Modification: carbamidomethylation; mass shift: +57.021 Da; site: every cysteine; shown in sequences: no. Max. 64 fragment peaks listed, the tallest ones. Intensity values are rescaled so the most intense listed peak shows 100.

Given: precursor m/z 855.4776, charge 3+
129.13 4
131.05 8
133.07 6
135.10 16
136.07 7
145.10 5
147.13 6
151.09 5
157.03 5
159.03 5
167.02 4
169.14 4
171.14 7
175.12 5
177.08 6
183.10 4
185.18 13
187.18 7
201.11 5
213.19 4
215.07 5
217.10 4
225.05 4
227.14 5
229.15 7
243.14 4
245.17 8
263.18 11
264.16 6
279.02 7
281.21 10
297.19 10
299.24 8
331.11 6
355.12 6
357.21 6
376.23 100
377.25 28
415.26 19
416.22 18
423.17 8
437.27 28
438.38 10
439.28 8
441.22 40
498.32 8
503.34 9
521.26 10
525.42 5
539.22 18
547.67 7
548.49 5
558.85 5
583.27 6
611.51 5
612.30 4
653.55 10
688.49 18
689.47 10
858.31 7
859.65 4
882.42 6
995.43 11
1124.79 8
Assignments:
m/z 147.13: y1 +K
m/z 175.12: y3^2 +TT
m/z 688.49: y6 +PEL
m/z 498.32: b5
m/z 611.51: b6 +I
m/z 882.42: b9 +GVD
m/z 995.43: b10 +L
m/z 129.13: y1-H2O
m/z 653.55: b14-H2O^2
m/z 171.14: a2
m/z 689.47: y6 isotope
Assignment: TPVEAIGVDLVAGTAAAVAAVPELTTK (0.85) or none of these (0.15)
PTMs: none; Precursor mass error: +0.0 ppm; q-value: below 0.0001; Source protein: 5-methyltetrahydropteroyltriglutamate--homocysteine methyltransferase (metE, A0R6Q9); Residues: 272-298; Organism: Mycolicibacterium smegmatis; Neutral mass: 2563.411 Da

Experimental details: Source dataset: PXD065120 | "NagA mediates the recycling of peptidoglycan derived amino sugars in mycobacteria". The material is from Mycolicibacterium smegmatis. Protease for the digest: trypsin. Measurements were performed with Orbitrap Fusion as the instrument. Expect fragment mass errors of up to 0.5 m/z.